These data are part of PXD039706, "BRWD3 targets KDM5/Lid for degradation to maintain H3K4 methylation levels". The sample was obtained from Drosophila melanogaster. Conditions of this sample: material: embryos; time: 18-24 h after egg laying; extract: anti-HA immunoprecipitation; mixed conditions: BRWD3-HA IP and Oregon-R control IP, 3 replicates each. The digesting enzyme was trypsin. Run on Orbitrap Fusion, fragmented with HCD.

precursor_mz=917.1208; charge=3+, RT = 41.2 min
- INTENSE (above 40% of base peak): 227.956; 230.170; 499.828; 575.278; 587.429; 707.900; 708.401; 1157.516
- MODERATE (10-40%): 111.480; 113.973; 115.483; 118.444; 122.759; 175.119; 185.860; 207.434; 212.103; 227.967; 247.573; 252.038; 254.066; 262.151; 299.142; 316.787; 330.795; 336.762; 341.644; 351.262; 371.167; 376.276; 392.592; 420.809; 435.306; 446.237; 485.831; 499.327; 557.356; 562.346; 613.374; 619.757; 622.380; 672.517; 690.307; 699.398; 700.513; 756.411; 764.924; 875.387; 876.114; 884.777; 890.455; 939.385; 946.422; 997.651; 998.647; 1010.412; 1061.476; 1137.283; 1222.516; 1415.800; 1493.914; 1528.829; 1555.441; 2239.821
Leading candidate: [TMT6plex]-K[TMT6plex]LPAEGSTGDNPNANADEM[Oxidation]TSR, 90%
Formula: C106[13C]8H187N31[15N]2O43S
Monoisotopic mass: 2748.3390 Da
Mass error: +0.6 ppm
Explained intensity: 55%
Precursor neutral mass: 2748.341 Da
Residues whose order the peaks leave open: P3-E5, G6-D10, P12-N13, N15-T20
Identified fragments: 175.119 y1 | 230.170 intact tag | 262.151 y2 | 371.167 int NANA | 446.237 y4-64 | 499.327 b5(2+) | 499.828 b5(2+) iso1 | 562.346 b7-18(2+) | 575.278 y5-64 | 587.429 b1 | 672.517 a2 | 690.307 y6-64 | 700.513 b2 | 707.900 b10(2+) | 708.401 b10(2+) iso1 | 756.411 b11-17(2+) | 764.924 b11(2+) | 875.387 y8-64 | 939.385 y8 | 946.422 y9-64 | 997.651 b5 | 998.647 b5 iso1 | 1010.412 y9 | 1157.516 y11-64 | 1528.829 b11